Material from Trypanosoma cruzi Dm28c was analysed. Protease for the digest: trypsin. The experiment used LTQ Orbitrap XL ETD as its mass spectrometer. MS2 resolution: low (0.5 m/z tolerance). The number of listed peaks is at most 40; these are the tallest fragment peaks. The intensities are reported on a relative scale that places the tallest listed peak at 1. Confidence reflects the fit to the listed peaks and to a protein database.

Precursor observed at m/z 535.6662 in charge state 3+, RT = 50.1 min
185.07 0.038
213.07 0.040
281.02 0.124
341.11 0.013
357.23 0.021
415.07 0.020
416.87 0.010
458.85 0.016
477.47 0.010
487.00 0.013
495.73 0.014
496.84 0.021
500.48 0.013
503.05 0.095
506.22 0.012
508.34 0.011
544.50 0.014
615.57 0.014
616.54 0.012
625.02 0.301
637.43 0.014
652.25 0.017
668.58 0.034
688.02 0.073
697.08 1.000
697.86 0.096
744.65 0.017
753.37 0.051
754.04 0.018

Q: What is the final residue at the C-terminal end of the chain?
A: It is lysine (K).

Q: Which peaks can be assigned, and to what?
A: 625.02 (y13²⁺); 668.58 (y14²⁺); 697.08 (y15²⁺); 753.37 (y16²⁺); 503.05 (y16³⁺); 213.07 (b2); 357.23 (b4); 688.02 (y15-H2O²⁺); 185.07 (a2)

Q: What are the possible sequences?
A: VLGSPARPLVAIVGGAK
Conf.: 99%

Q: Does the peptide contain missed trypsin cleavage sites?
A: The peptide contains none.